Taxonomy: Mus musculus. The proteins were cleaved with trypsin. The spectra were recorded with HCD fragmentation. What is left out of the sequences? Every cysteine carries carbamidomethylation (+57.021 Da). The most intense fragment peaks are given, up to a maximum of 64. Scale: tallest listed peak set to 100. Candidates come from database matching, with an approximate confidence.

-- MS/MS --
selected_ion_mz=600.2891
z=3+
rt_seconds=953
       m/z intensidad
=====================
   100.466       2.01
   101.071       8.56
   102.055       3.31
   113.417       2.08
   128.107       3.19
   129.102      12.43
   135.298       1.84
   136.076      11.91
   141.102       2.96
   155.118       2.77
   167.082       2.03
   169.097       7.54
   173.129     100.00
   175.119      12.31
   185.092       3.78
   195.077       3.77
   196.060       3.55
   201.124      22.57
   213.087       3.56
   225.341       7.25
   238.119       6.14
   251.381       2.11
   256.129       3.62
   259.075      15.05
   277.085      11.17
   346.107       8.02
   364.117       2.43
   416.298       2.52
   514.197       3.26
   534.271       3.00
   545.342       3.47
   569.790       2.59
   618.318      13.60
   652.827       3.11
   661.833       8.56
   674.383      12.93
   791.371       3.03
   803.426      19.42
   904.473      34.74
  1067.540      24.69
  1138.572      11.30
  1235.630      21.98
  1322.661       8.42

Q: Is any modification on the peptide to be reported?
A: Affirmative: oxidation on M4.

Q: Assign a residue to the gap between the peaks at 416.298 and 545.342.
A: The interval measures 129.044 and matches glutamate (E), residue mass 129.043.

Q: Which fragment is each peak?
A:
175.119: y1 +R
416.298: y3 +LK
545.342: y4 +E
674.383: y5 +E
803.426: y6 +E
904.473: y7 +T
1067.540: y8 +Y
534.271: y8^2+
1138.572: y9 +A
569.790: y9^2+
1235.630: y10 +P
618.318: y10^2+
1322.661: y11 +S
661.833: y11^2+
201.124: b2 +TV
652.827: y11-H2O^2+
173.129: a2
141.102: int(PA-CO)
167.082: int(SP-H2O)
169.097: int(PA)
185.092: int(SP)
238.119: int(SPA-H2O)
256.129: int(SPA)
259.075: int(EM[Oxidation]-H2O)
277.085: int(EM[Oxidation])
346.107: int(EM[Oxidation]S-H2O)
364.117: int(EM[Oxidation]S)
102.055: immonium E
136.076: immonium Y

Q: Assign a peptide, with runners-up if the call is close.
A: TVEM[Oxidation]SPAYTEEELKR [99%]

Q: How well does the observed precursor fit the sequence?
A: Calculated m/z 600.2891 implies an error of 0.0 ppm.

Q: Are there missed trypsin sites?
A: 1, located after K14.

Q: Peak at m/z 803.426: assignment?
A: Ion y6 is the peak at m/z 803.426: the last 6 residues (EEELKR), charge 1+.